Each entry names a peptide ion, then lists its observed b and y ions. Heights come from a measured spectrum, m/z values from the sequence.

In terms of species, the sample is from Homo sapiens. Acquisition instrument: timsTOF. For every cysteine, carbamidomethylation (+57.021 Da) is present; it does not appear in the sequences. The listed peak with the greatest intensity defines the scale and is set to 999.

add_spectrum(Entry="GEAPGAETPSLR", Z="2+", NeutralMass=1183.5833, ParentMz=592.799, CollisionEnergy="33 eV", peaks=[(355.161, 410, "b4"), (412.183, 589, "b5"), (472.288, 855, "y4"), (483.220, 755, "b6"), (573.336, 129, "y5"), (702.378, 331, "y6"), (773.415, 467, "y7"), (830.437, 999, "y8"), (927.489, 417, "y9")])

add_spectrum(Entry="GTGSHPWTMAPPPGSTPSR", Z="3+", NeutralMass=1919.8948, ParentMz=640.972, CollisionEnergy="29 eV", peaks=[(359.204, 137, "y3"), (399.709, 377, "y8++"), (448.235, 793, "y9++"), (483.754, 661, "y10++"), (513.727, 64, "b10++"), (562.253, 656, "b11++"), (604.305, 367, "y6"), (610.779, 382, "b12++"), (659.306, 426, "b13++"), (701.358, 999, "y7"), (723.321, 392, "b7"), (798.410, 965, "y8"), (824.369, 245, "b8"), (895.463, 309, "y9"), (955.409, 264, "b9"), (1026.446, 240, "b10"), (1123.499, 49, "b11")])

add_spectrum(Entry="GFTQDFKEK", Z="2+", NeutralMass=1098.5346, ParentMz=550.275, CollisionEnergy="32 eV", peaks=[(276.155, 446, "y2"), (306.145, 234, "b3"), (404.250, 473, "y3"), (434.203, 218, "b4"), (551.319, 377, "y4"), (666.346, 999, "y5"), (696.299, 191, "b6"), (794.404, 627, "y6"), (895.452, 563, "y7"), (953.436, 409, "b8")])

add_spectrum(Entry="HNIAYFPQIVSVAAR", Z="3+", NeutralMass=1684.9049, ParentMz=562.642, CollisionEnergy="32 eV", peaks=[(252.109, 326, "b2"), (317.193, 387, "y3"), (365.193, 337, "b3"), (373.685, 618, "b6++"), (416.262, 320, "y4"), (436.230, 825, "b4"), (470.782, 264, "y9++"), (503.294, 629, "y5"), (542.782, 331, "b9++"), (599.294, 999, "b5"), (602.362, 876, "y6"), (715.446, 533, "y7"), (746.362, 763, "b6"), (843.505, 533, "y8"), (940.557, 303, "y9"), (971.473, 483, "b8")])

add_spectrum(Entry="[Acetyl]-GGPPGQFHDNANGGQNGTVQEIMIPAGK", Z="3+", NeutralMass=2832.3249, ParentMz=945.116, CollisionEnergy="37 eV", peaks=[(275.171, 999, "y3"), (372.224, 828, "y4"), (485.308, 492, "y5"), (616.349, 371, "y6"), (617.765, 585, "b12++"), (729.433, 342, "y7"), (795.838, 956, "b16++"), (858.475, 428, "y8"), (874.872, 371, "b18++"), (924.406, 385, "b19++"), (949.973, 307, "y19++"), (986.534, 128, "y9"), (988.436, 642, "b20++"), (1052.957, 442, "b21++"), (1085.602, 350, "y10"), (1109.499, 342, "b22++"), (1175.019, 314, "b23++"), (1231.561, 820, "b24++")])

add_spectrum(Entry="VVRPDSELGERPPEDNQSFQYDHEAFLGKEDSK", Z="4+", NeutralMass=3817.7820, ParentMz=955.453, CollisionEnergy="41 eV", peaks=[(355.245, 999, "b3"), (663.331, 250, "y6"), (783.400, 562, "b7"), (994.520, 624, "y9"), (1280.091, 739, "b22++"), (1375.649, 364, "y12")])

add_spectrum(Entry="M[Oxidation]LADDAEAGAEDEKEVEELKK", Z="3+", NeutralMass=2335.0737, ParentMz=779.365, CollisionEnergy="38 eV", peaks=[(261.127, 54, "b2"), (332.164, 806, "b3"), (447.191, 686, "b4"), (501.795, 415, "y8++"), (562.218, 229, "b5"), (566.316, 566, "y9++"), (623.830, 229, "y10++"), (633.255, 584, "b6"), (646.377, 391, "y5"), (723.870, 397, "y12++"), (745.445, 325, "y6"), (752.380, 361, "y13++"), (787.899, 343, "y14++"), (796.325, 518, "b15++"), (852.420, 403, "y15++"), (874.488, 235, "y7"), (890.356, 445, "b9"), (910.381, 752, "b17++"), (945.452, 541, "y17++"), (961.393, 433, "b10"), (1002.966, 752, "y18++"), (1038.484, 999, "y19++"), (1095.026, 819, "y20++"), (1131.626, 307, "y9"), (1246.652, 162, "y10")])

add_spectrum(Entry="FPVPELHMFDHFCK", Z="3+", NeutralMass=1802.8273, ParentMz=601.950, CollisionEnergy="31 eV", peaks=[(307.143, 607, "y2"), (344.197, 416, "b3"), (454.212, 503, "y3"), (492.707, 711, "y7++"), (561.236, 384, "y8++"), (591.271, 464, "y4"), (617.778, 999, "y9++"), (682.300, 559, "y10++"), (730.826, 967, "y11++"), (780.360, 536, "y12++"), (853.366, 775, "y6"), (984.407, 216, "y7")])

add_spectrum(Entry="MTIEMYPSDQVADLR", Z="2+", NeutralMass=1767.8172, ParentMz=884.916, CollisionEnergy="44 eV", peaks=[(288.203, 539, "y2"), (346.180, 508, "b3"), (475.222, 999, "b4"), (606.263, 275, "b5"), (816.421, 371, "y7"), (866.379, 126, "b7"), (1000.506, 652, "y9"), (1163.569, 413, "y10"), (1294.610, 209, "y11")])